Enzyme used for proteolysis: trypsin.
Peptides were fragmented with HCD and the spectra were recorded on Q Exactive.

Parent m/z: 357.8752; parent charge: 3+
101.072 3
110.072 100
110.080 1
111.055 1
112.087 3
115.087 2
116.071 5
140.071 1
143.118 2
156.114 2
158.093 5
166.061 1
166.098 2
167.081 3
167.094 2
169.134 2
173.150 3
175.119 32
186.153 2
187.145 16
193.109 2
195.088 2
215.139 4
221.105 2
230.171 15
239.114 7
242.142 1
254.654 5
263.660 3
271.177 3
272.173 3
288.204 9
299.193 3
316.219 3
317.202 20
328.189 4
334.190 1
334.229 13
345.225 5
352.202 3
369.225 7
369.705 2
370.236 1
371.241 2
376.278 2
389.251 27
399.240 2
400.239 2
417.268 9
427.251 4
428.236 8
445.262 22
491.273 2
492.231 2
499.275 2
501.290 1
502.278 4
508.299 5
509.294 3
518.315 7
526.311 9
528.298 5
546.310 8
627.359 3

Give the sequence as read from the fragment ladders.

With a charge of 3+, the precursor at m/z 357.8752 amounts to 1070.604 Da as a neutral molecule.

Start at 19.018 (water plus a proton) and follow the y series from the C-terminus:
y1 175.119: +156.101 = R
y2 288.204: +113.085 = L/I
y3 389.251: +101.047 = T
y4 526.311: +137.060 = H
y5 627.359: +101.048 = T
Step from the final y ion to the whole peptide (MH+): 444.25 = possibly N + T, or Q + S, after taking off the terminal +229.16 (order not shown)

The b-ion series, read from the N-terminus, with a start of 1.007 (one proton):
b1 317.202: +316.195 = S with the terminal +229.16
b2 445.262: +128.060 = Q
b3 546.310: +101.048 = T

Peptide match (+229.16)-SQTHTIR; calc. mass 1070.604 Da. Telling L from I takes more than these masses.

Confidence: 0.99
Peaks accounted for:
- 101.072: imm Q
- 110.072: imm H
- 112.087: imm R-NH3
- 158.093: y1-NH3
- 175.119: y1
- 187.145: internal TI-CO
- 215.139: internal TI
- 221.105: internal TH-H2O
- 230.171: cleaved tag
- 239.114: internal TH
- 254.654: y4-H2O^2+
- 263.660: y4^2+
- 271.177: y2-NH3
- 288.204: y2
- 317.202: b1
- 352.202: parent-NH3^3+
- 371.241: y3-H2O
- 389.251: y3
- 417.268: a2
- 427.251: b2-H2O
- 428.236: b2-NH3
- 445.262: b2
- 508.299: y4-H2O
- 518.315: a3
- 526.311: y4
- 528.298: b3-H2O
- 546.310: b3
- 627.359: y5